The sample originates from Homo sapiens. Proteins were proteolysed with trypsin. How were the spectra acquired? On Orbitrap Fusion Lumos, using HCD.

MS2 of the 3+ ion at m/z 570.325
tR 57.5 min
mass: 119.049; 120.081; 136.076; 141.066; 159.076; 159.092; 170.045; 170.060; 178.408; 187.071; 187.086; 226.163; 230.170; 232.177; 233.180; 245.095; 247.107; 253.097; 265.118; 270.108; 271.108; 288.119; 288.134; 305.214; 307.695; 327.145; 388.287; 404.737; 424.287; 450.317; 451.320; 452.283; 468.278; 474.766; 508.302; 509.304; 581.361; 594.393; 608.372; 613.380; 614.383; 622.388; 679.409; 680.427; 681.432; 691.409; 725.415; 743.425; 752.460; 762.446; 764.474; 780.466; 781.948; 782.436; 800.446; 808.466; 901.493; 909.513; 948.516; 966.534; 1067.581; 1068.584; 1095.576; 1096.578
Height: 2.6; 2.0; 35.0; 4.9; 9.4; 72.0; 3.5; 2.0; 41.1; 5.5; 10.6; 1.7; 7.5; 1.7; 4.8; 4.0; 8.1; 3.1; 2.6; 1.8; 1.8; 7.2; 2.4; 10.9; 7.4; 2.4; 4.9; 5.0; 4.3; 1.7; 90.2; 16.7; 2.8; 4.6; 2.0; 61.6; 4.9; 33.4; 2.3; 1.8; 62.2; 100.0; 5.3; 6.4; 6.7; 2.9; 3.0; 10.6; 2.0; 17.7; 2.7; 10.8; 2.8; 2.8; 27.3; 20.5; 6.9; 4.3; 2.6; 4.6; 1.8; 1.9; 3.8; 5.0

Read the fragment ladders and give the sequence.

The uncharged mass of the precursor at m/z 570.325 (3+) is 1707.953 Da.

y series | from C-terminus | start H2O + H+ (19.018):
y1 451.320: +432.302 = K(+304.21)
y2 614.383: +163.063 = Y
y3 743.425: +129.042 = E
y4 800.446: +57.021 = G
y5 901.493: +101.047 = T
From the final y ion to the whole peptide (MH+): 807.47 = a gap that this step does not resolve

b series, reading in from the N-terminus, initial value a proton (1.007):
b1 452.283: +451.276 = F with the terminal +304.21
b2 509.304: +57.021 = G
b3 622.388: +113.084 = L/I
b4 808.466: +186.078 = W
b5 909.513: +101.047 = T
b6 966.534: +57.021 = G
b7 1095.576: +129.042 = E
MH+ minus water minus the last b ion: 595.37 = tentatively K(+304.21) + Y, order unknown

Peptide match [TMTpro]-FGIWTGEYK[TMTpro]; calc. mass 1707.948 Da. Caveat: nothing in these steps tells L from I.

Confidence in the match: 99%
Interpreted peaks:
mz,ion
120.08,immonium F
136.08,immonium Y
141.07,TG-H2O internal
159.08,TG internal
159.09,immonium W
187.07,GE internal
226.16,y1^2
270.11,TGE-H2O internal
288.12,TGE internal
288.13,WT internal
305.21,whole tag
307.70,y2^2
424.29,a1
451.32,y1
452.28,b1
509.30,b2
594.39,a3
614.38,y2
622.39,b3
725.42,y3-H2O
743.43,y3
780.47,a4
782.44,y4-H2O
800.45,y4
808.47,b4
901.49,y5
909.51,b5
948.52,b6-H2O
966.53,b6
1067.58,a7
1068.58,a7 isotope
1095.58,b7
1096.58,b7 isotope